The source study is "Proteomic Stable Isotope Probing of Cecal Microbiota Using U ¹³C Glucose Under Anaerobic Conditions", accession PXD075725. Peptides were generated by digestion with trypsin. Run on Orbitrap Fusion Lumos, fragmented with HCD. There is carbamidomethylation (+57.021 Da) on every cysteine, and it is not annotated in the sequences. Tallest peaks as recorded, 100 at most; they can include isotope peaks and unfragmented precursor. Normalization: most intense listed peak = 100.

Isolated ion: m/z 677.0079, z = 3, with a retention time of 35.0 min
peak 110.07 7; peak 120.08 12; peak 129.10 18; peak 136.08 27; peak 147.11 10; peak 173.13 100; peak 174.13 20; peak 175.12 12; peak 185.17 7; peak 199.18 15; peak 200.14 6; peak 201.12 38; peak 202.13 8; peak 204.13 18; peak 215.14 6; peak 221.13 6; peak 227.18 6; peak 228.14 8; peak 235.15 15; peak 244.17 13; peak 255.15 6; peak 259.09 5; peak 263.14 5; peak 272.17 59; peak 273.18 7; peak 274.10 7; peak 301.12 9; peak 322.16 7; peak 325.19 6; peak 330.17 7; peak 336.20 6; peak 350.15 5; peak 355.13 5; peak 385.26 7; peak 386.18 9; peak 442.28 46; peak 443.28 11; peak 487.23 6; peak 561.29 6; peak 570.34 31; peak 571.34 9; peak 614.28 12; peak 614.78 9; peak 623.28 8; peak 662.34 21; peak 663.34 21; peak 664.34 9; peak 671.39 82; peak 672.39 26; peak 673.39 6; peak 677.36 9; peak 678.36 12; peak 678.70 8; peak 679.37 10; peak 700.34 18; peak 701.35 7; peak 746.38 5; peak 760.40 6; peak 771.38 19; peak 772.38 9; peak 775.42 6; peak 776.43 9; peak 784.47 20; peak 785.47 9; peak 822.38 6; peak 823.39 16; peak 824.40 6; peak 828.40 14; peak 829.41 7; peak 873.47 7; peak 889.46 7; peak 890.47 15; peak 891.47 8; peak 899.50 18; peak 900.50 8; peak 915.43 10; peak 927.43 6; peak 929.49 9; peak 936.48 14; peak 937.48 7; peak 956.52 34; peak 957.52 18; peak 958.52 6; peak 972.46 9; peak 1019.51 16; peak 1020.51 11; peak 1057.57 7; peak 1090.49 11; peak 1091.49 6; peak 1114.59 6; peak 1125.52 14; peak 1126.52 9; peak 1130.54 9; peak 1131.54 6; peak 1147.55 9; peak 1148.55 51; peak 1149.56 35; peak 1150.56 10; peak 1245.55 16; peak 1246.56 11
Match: TFHTGGVAGSGTGDITQGLPR
Reliability: 99%
Could also be: none close
Modified residues: none | Monoisotopic mass: 2028.0025 Da | Cleavages seen: 16 of 20 | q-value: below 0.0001 | Precursor neutral mass: 2028.002 Da | Residues whose order the peaks leave open: T1-H3, G5-V7
Fragment matches: immonium H (110.07) | immonium F (120.08) | y_1 (175.12) | int IT (215.14) | a_2 (221.13) | int GVA (228.14) | y_2-NH3 (255.15) | y_2 (272.17) | y_2 isotope (273.18) | int TGD (274.10) | int DIT (330.17) | y_6^2+ (336.20) | y_3 (385.26) | b_3 (386.18) | y_4 (442.28) | y_4 isotope (443.28) | b_4 (487.23) | y_5 (570.34) | y_5 isotope (571.34) | b_14-H2O^2+ (614.28) | b_14-H2O^2+ isotope (614.78) | b_14^2+ (623.28) | y_6 (671.39) | y_6 isotope (672.39) | y_6 2nd isotope (673.39) | b_7 (700.34) | b_7 isotope (701.35) | b_8 (771.38) | b_8 isotope (772.38) | y_7 (784.47) | y_7 isotope (785.47) | b_9 (828.40) | b_9 isotope (829.41) | y_8 (899.50) | y_8 isotope (900.50) | b_10 (915.43) | y_9 (956.52) | y_9 isotope (957.52) | y_9 2nd isotope (958.52) | b_11 (972.46) | y_10 (1057.57) | y_11 (1114.59) | b_14 (1245.55) | b_14 isotope (1246.56)